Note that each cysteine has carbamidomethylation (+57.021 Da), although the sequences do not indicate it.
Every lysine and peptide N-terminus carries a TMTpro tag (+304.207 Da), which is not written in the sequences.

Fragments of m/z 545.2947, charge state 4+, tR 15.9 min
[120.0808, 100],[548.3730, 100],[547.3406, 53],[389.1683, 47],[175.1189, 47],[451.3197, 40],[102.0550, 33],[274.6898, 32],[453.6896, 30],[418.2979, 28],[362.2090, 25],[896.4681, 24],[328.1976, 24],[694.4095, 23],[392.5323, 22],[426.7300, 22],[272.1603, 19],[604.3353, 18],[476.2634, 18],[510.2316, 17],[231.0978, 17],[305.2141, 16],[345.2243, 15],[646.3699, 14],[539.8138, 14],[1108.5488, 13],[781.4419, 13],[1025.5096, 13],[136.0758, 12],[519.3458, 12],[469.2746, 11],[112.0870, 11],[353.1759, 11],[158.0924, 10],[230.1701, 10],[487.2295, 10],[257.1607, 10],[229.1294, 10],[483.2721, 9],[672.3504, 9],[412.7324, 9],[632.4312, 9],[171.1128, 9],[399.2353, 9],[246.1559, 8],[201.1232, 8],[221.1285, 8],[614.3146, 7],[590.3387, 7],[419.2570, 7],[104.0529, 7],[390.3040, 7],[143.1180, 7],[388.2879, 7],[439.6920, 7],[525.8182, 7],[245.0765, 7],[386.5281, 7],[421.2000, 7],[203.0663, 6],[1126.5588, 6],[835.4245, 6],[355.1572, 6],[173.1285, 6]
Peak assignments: 451.3197 = y1 +K, 548.3730 = y2 +P, 274.6898 = y2^2, 418.2979 = b1 +L, 547.3406 = b2 +E, 694.4095 = b3 +F, 781.4419 = b4 +S, 896.4681 = b5 +D, 1025.5096 = b6 +E, 1126.5588 = b7 +T, 1108.5488 = b7-18, 390.3040 = a1, 519.3458 = a2, 203.0663 = SD internal, 231.0978 = ET internal, 245.0765 = DE internal, 102.0550 = Imm-E, 120.0808 = Imm-F, 305.2141 = intact tag
Suggested sequence: LEFSDETFGSNVPK, probability 99%
Modified residues: only the fixed ones
Molecular formula: C86[13C]14H154N18[15N]4O31
Monoisotopic mass: 2177.1501 Da
Matched intensity: 48%
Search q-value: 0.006
Organism: Mus musculus
Neutral mass: 2177.150 Da
Order not shown by the fragments: F8-V12

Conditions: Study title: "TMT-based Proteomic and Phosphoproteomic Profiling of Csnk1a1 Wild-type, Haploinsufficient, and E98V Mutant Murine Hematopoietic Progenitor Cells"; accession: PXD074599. Sample: Mus musculus. Conditions of this sample: material: hematopoietic progenitor cells; extract: total proteome; mixed genotypes: Csnk1a1 wild type, heterozygous floxed, haploinsufficient, E98V mutant; fraction: 28. Digest: trypsin. Peptides were fragmented with HCD and the spectra were recorded on Orbitrap Exploris 480.